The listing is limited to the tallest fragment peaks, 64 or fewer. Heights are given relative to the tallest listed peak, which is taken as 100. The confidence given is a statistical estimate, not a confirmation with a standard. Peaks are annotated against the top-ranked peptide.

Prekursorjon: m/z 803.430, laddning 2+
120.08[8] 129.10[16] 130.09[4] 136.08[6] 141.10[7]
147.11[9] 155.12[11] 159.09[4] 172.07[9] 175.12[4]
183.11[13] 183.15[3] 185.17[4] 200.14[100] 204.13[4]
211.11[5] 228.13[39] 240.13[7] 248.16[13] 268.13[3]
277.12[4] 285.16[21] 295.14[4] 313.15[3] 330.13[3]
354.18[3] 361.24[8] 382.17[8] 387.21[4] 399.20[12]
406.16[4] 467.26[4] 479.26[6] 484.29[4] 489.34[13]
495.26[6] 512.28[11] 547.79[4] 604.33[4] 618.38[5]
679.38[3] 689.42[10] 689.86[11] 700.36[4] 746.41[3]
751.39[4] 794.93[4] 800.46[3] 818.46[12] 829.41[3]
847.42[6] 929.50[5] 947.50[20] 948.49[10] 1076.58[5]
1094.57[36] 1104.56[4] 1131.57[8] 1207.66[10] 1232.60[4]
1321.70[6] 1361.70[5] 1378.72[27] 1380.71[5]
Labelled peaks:
m/z 147.11: y1
m/z 248.16: y2
m/z 361.24: y3
m/z 489.34: y4
m/z 618.38: y5
m/z 689.42: y6
m/z 818.46: y7
m/z 947.50: y8
m/z 1094.57: y9
m/z 547.79: y9++
m/z 1207.66: y10
m/z 604.33: y10++
m/z 1321.70: y11
m/z 1378.72: y12
m/z 689.86: y12++
m/z 746.41: y13++
m/z 228.13: b2
m/z 285.16: b3
m/z 399.20: b4
m/z 512.28: b5
m/z 129.10: y1-H2O
m/z 130.09: y1-NH3
m/z 800.46: y7-H2O
m/z 929.50: y8-H2O
m/z 1361.70: y12-NH3
m/z 211.11: b2-NH3
m/z 268.13: b3-NH3
m/z 382.17: b4-NH3
m/z 495.26: b5-NH3
m/z 200.14: a2
m/z 484.29: a5
m/z 172.07: int GN
m/z 277.12: int FE
m/z 330.13: int EEA
m/z 406.16: int FEE
m/z 120.08: immonium F
Top hit: NIGNLFEEAEKLTK, 0.99
Modified residues: none
Molecular formula: C71H116N18O24
Calculated monoisotopic mass: 1604.8410 Da
Explained intensity: 76%
Cleavages seen: 13 of 13
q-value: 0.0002
Measured neutral mass: 1604.845 Da
Order not shown by the fragments: none

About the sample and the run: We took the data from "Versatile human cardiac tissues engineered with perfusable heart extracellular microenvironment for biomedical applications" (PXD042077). Material from Sus scrofa domesticus was analysed. The sample: material: decellularized heart extracellular matrix hydrogel. Protein digestion was performed with trypsin. Fragmentation was carried out by HCD, with Q Exactive HF as the instrument.